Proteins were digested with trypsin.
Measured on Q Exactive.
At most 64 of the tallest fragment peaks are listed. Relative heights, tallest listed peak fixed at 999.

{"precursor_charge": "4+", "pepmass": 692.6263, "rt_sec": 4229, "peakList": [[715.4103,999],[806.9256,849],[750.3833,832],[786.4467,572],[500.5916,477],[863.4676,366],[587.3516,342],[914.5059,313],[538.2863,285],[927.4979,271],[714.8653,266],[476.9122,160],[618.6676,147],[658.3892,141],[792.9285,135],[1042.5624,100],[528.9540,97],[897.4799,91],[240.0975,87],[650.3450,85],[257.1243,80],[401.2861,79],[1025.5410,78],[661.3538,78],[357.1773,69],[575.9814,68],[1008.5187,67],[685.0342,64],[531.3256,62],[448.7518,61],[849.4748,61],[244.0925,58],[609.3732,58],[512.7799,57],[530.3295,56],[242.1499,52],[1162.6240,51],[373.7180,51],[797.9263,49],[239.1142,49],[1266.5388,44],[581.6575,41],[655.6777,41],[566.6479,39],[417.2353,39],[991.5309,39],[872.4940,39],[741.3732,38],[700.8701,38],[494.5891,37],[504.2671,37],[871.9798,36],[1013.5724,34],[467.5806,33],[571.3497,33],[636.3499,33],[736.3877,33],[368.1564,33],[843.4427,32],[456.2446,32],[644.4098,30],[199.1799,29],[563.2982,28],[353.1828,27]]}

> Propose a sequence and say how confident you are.
RPLIEHSLSEHEALIQQAGAGELLR
P(correct): 0.99

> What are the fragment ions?
242.1499 [int IQ], 257.1243 [int QQ], 373.7180 [b6 2+], 401.2861 [y3], 417.2353 [b7 2+], 448.7518 [y9-H2O 2+], 476.9122 [b12 3+], 500.5916 [b13 3+], 512.7799 [y10-H2O 2+], 530.3295 [y4], 538.2863 [b14 3+], 575.9814 [b15 3+], 587.3516 [y5], 609.3732 [b5], 618.6676 [b16 3+], 650.3450 [b11 2+], 658.3892 [y6], 661.3538 [b17 3+], 685.0342 [b18 3+], 714.8653 [b12 2+], 715.4103 [y7], 741.3732 [b13-H2O 2+], 750.3833 [b13 2+], 786.4467 [y8], 797.9263 [b14-H2O 2+], 806.9256 [b14 2+], 863.4676 [b15 2+], 897.4799 [y9-NH3], 914.5059 [y9], 927.4979 [b16 2+], 991.5309 [b17 2+], 1025.5410 [y10-NH3], 1042.5624 [y10], 1162.6240 [b10]

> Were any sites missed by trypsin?
It has none.

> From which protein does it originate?
FAD-binding oxidoreductase (EHO51_10080, A0A3G8M513, Methylocystis rosea), residues 112 to 136; the same sequence is also encoded elsewhere (other genes: 1).

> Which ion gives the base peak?
The ion at m/z 715.4103 is y7, corresponding to the last 7 residues (GAGELLR), charge 1+.